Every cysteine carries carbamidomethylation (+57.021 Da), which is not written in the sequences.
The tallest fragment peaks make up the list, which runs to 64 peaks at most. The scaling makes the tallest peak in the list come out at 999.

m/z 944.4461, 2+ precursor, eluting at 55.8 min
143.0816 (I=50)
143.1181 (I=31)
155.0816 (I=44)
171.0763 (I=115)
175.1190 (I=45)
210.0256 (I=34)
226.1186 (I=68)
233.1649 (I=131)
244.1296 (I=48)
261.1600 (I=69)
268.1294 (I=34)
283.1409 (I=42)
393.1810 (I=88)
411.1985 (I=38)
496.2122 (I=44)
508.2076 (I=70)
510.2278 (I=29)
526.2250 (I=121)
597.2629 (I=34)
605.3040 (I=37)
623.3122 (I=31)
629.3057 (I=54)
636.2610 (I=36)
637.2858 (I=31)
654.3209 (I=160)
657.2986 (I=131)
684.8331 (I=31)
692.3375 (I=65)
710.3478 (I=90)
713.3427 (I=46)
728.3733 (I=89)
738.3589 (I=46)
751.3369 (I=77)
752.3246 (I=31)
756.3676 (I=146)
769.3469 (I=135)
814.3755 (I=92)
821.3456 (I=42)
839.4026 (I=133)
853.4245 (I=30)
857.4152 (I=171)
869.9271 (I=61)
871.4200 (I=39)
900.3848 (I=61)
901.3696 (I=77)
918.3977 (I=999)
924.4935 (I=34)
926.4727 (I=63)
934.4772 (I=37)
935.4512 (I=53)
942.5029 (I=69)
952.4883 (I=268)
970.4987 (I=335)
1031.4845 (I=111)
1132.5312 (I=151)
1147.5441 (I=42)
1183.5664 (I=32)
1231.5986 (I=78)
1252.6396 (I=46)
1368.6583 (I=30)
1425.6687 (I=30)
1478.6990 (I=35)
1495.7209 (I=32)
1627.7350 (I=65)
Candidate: FLSN[Deamidated]GHVTIPGQQDKDM (99%)
Mods: deamidation on N4; Formula: C81H126N22O28S; Calculated mass: 1886.8833 Da; Explained intensity: 77%; Precursor neutral mass: 1886.878 Da; Order not shown by the fragments: F1-L2, S3-N4, G11-Q12, K15-D16
Peak assignments:
ion	m/z
int PG	155.08
a2	233.16
int DK	244.13
b2	261.16
int PGQ	283.14
y3	393.18
int PGQQ	411.20
y4	508.21
int PGQQD	526.23
a6	629.31
y5	636.26
int PGQQDK	654.32
b6	657.30
y12^2	684.83
y13^2	713.34
a7	728.37
b7-H2O	738.36
b7	756.37
y15^2	814.38
y7	821.35
b8-H2O	839.40
b8	857.42
b16^2	869.93
y8-H2O	900.38
y8-NH3	901.37
y8	918.40
prec-H2O^2	935.45
a9	942.50
b9-H2O	952.49
b9	970.50
y9	1031.48
y10	1132.53
y11	1231.60
b12	1252.64
y12	1368.66
y13	1425.67
b14-NH3	1478.70
b14	1495.72
y15	1627.74

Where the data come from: Species sampled: Homo sapiens. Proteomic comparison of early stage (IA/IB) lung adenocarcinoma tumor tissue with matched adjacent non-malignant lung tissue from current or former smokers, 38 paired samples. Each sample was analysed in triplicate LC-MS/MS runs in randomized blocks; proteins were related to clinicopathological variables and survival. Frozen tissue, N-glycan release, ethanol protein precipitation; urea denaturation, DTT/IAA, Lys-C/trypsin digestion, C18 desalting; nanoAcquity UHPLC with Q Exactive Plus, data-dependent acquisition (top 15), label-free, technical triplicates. The sample: material: lung tissue; clinical group: lung adenocarcinoma tumor; method: nanoLC-MS/MS, Q Exactive Plus, data-dependent, label-free. Ion dissociation was performed by HCD.